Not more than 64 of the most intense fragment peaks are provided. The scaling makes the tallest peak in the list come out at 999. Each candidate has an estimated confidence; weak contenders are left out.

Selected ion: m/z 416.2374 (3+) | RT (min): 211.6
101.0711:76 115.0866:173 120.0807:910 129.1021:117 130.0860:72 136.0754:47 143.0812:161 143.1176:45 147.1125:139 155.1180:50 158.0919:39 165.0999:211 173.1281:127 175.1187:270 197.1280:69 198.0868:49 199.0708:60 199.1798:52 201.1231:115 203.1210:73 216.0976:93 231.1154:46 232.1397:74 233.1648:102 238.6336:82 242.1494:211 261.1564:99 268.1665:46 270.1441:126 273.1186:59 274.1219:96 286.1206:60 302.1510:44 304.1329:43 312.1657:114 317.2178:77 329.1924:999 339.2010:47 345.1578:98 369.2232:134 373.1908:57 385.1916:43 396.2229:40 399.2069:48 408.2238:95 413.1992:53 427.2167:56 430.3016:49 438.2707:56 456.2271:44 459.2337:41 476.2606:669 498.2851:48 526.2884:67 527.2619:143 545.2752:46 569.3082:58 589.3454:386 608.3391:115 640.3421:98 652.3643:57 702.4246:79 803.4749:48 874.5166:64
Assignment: AAVMATLLFPGR
How sure: 99%
Other contenders: none in contention
Mass error: +0.0 ppm
Matched intensity: 65%
Bond coverage: 10 of 11
Protein: Methylthioribulose-1-phosphate dehydratase (APIP, Q96GX9)
Neutral mass: 1245.690 Da
Peaks accounted for:
- 115.0866: a2
- 120.0807: imm(F)
- 143.0812: b2
- 158.0919: y1-NH3
- 165.0999: y3(2+)
- 175.1187: y1
- 203.1210: internal VM-CO
- 231.1154: internal VM
- 232.1397: y2
- 238.6336: y4(2+)
- 242.1494: b3
- 286.1206: internal MAT-H2O
- 302.1510: internal AVM
- 304.1329: internal MAT
- 312.1657: y3-NH3
- 329.1924: y3
- 373.1908: b4
- 459.2337: y4-NH3
- 476.2606: y4
- 527.2619: b6-H2O
- 545.2752: b6
- 589.3454: y5
- 640.3421: b7-H2O
- 702.4246: y6
- 803.4749: y7
- 874.5166: y8

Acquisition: Organism(s): Homo sapiens. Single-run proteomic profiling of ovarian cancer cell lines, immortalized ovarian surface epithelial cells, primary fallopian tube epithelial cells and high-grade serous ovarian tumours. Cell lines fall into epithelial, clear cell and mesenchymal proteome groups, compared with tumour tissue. The sample: material: cell line; strain: 59M. Digestion: trypsin. Acquired with HCD fragmentation.